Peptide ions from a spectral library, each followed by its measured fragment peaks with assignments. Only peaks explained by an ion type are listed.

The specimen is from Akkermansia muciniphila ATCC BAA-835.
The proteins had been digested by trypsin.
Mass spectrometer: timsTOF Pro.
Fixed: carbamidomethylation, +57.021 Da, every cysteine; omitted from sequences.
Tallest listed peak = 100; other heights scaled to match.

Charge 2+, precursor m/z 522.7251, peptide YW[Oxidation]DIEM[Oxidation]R
318.108  2 "int. W[Oxidation]D"
338.151  26 "a(2)"
348.135  3 "b(2)-H2O"
366.143  9 "b(2)"
387.198  2 "y(3)-CH4SO"
432.187  6 "y(6)-H2O(2+)"
451.197  8 "y(3)"
481.166  16 "b(3)"
514.216  3 "parent-NH3(2+)"
564.281  21 "y(4)"
615.307  68 "y(5)-CH4SO"
679.306  100 "y(5)"
817.383  14 "y(6)-CH4SO"
881.382  24 "y(6)"
Estimated confidence: 90%